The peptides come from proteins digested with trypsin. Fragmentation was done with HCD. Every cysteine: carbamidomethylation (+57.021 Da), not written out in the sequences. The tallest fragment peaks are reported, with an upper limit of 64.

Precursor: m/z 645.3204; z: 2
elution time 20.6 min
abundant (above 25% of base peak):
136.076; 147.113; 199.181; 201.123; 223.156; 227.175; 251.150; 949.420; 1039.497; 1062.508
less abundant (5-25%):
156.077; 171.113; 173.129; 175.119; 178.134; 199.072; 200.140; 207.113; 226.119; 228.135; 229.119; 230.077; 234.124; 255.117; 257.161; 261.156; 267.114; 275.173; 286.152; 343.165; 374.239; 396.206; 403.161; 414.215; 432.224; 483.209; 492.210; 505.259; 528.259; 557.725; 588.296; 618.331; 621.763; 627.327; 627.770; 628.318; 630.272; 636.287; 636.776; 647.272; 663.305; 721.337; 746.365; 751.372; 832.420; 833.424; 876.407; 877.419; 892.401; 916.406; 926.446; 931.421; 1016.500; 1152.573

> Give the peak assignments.
223.156 a2, 136.076 Y immonium, 1039.497 y8, 147.113 y1, 251.150 b2, 261.156 y2, 916.406 b7, 1152.573 y9, 396.206 b3-H2O, 374.239 y3, 627.327 b5, 414.215 b3, 528.259 b4, 663.305 y5

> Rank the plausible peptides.
HIYNVCELNK (confidence 99%)

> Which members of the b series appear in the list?
b2, b3, b4, b5 and b7.

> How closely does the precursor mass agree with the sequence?
By calculation the m/z is 645.3190, which means an error of +2.2 ppm.

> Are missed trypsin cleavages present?
No site was missed.

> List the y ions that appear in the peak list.
y1, y2, y3, y5, y8 and y9.